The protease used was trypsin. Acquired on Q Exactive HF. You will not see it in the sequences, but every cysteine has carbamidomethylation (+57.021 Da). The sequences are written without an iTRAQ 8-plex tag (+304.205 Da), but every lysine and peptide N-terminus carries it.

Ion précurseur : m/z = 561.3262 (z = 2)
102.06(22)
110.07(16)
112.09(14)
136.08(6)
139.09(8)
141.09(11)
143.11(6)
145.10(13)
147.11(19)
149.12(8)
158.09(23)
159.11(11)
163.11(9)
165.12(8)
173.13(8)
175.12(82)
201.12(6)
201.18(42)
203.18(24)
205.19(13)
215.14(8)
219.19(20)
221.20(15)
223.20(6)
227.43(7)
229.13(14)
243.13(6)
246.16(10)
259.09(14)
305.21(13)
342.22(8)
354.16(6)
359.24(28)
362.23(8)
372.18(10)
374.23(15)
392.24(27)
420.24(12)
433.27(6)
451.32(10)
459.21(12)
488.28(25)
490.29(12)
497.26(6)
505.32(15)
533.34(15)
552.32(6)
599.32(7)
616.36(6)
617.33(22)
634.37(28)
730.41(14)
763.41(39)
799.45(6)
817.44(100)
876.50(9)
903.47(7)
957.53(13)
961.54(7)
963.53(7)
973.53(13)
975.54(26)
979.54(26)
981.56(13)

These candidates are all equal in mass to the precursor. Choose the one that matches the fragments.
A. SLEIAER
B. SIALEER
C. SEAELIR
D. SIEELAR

Best fit: D
Ion types: b and y; matched: 7 for A, 5 for B, 3 for C and 11 for D.

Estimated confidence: near certain
What each peak is:
- 175.12: y1
- 246.16: y2
- 359.24: y3
- 488.28: y4
- 617.33: y5
- 730.41: y6
- 392.24: b1
- 505.32: b2
- 634.37: b3
- 763.41: b4
- 876.50: b5
- 158.09: y1-NH3
- 229.13: y2-NH3
- 342.22: y3-NH3
- 599.32: y5-H2O
- 616.36: b3-H2O
- 552.32: precursor-H2O²⁺
- 354.16: internal-IEE-H2O
- 372.18: internal-IEE
- 102.06: imm(E)
- 112.09: imm(R-NH3)
- 305.21: tag ion